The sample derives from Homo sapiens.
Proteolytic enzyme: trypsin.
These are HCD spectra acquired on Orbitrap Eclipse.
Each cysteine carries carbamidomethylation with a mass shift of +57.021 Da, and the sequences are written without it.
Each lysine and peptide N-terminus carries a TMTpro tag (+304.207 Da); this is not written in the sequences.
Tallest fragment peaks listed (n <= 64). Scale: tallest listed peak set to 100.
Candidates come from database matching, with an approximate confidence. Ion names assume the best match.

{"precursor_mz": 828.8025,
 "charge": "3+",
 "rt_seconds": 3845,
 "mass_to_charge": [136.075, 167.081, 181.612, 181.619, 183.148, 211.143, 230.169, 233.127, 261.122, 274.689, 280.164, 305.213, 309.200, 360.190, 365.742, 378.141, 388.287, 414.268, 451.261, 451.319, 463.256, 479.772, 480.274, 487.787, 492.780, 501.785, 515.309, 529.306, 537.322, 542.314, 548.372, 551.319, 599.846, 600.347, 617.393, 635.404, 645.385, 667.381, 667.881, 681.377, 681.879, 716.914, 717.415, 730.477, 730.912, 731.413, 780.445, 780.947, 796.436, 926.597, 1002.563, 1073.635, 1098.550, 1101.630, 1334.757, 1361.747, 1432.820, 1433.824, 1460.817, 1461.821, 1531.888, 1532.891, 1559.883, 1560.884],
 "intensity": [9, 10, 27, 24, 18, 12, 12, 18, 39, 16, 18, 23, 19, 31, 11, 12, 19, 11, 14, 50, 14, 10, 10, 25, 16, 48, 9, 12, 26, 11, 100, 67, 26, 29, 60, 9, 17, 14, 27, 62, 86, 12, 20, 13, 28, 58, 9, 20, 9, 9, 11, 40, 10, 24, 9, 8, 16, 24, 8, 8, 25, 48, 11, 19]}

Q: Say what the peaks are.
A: 451.319 (y1 +K), 548.372 (y2 +P), 274.689 (y2^2), 463.256 (y5^2 +PLS[+79.9663]), 451.261 (b5^2), 1002.563 (b6 +T), 501.785 (b6^2), 1101.630 (b7 +V), 551.319 (b7^2), 599.846 (b8^2 +P), 1361.747 (b9 +Y), 681.377 (b9^2), 1460.817 (b10 +V), 730.912 (b10^2), 1559.883 (b11 +V), 780.445 (b11^2), 617.393 (y3-H3PO4), 309.200 (y3-H3PO4^2), 730.477 (y4-H3PO4), 365.742 (y4-H3PO4^2), 414.268 (y5-H3PO4^2), 926.597 (y6-H3PO4), 492.780 (b6-H2O^2), 542.314 (b7-H2O^2), 1073.635 (a7), 1432.820 (a10), 1531.888 (a11), 183.148 (int PL-CO), 211.143 (int PL), 233.127 (int PY-CO), 261.122 (int PY), 360.190 (int VPY), 378.141 (int PLS[+79.9663]), 136.075 (Y immonium), 305.213 (whole tag), 600.347 (b8^2 isotope), 681.879 (b9^2 isotope), 1433.824 (a10 isotope), 1461.821 (b10 isotope), 1560.884 (b11 isotope)

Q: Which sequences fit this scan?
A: {"RSPQQTVPYVVPLS[+79.9663]PK": "near certain"}

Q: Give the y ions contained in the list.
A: y1, y2 and y5.